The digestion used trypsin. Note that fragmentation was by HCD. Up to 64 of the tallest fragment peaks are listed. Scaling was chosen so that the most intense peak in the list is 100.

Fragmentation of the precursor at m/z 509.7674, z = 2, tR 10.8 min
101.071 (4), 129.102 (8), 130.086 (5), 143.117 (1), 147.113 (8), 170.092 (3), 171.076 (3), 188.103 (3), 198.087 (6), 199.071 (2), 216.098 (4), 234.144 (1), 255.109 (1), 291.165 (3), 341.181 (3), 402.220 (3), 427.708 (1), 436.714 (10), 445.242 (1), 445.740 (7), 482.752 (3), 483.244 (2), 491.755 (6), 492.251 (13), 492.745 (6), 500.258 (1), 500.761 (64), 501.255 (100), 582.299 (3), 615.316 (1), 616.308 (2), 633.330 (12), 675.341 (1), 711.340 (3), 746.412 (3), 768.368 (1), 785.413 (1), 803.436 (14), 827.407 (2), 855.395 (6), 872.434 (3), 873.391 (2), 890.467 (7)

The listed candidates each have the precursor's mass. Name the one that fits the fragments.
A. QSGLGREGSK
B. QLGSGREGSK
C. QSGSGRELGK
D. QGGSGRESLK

The peptide is QSGLGREGSK (A). Matched b and y fragment ions: 11 for A, 8 for B, 9 for C and 5 for D.

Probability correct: 99%
Ion assignments: 101.07: a1+; 129.10: y1-H2O+; 130.09: y1-NH3+; 147.11: y1+; 188.10: a2+; 198.09: b2-H2O+; 199.07: b2-NH3+; 216.10: b2+; 234.14: y2+; 255.11: b3-H2O+; 291.17: y3+; 402.22: y8++; 427.71: b9-H2O++; 436.71: b9++; 445.74: y9++; 500.76: prec-H2O++; 501.26: prec-NH3++; 582.30: b6-NH3+; 615.32: y6-H2O+; 616.31: y6-NH3+; 633.33: y6+; 711.34: b7-NH3+; 746.41: y7+; 768.37: b8-NH3+; 803.44: y8+; 855.40: b9-NH3+; 890.47: y9+